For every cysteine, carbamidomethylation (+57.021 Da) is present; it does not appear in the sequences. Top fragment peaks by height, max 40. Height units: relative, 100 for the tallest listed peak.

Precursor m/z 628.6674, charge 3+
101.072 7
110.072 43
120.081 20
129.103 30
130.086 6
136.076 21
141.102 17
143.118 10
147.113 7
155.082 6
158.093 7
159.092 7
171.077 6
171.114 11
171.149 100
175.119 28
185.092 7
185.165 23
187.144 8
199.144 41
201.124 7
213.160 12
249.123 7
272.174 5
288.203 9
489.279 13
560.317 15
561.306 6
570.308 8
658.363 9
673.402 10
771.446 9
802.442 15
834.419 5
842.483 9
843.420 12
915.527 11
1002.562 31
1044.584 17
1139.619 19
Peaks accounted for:
ion	m/z
imm H	110.072
int VA-CO	143.118
y(1)-NH3	158.093
int VA	171.114
a(2)	171.149
y(1)	175.119
b(2)	199.144
int SI	201.124
y(5)	489.279
y(6)	560.317
y(11)-H2O++	561.306
y(11)++	570.308
y(7)	673.402
y(8)	802.442
y(17)-H2O++	834.419
y(17)++	843.420
y(9)	915.527
y(10)	1002.562
y(11)	1139.619
Proposed peptides:
#1 VVATDSTAHSIELAGASVR (99%)
Calculated monoisotopic mass: 1882.9749 Da; Error: +2.9 ppm; Bond coverage: 9 of 18; Organism: Bordetella bronchiseptica; Precursor neutral mass: 1882.980 Da; Termini: one end was not made by the enzyme; Order taken from the database: A3-A8, G15-V18

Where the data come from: organism=Bordetella bronchiseptica. Sample conditions: material: cells; medium: Stainer-Scholte medium. For digestion, trypsin was used. Instrument | Q Exactive.